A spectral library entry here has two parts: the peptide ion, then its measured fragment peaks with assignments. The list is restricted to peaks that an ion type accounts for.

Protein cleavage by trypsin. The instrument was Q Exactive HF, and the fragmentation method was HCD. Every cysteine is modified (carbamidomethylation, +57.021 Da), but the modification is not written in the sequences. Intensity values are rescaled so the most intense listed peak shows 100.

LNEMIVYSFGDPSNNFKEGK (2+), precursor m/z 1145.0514
228.135,10.5 = b2;
244.095,9.7 = internal NE;
261.091,6.5 = internal EM;
357.177,44.6 = b3;
375.135,22.0 = internal NEM;
461.267,6.3 = y4;
471.189,8.5 = b4-NH3;
488.217,60.4 = b4;
601.301,18.2 = b5;
683.343,6.2 = b6-NH3;
836.436,7.6 = y7;
1003.493,16.4 = y9-NH3;
1020.516,100.0 = y9;
1192.566,8.4 = y11;
1339.621,9.8 = y12;
1426.658,27.4 = y13;
1589.733,31.6 = y14;
1688.782,18.3 = y15
Certainty: secure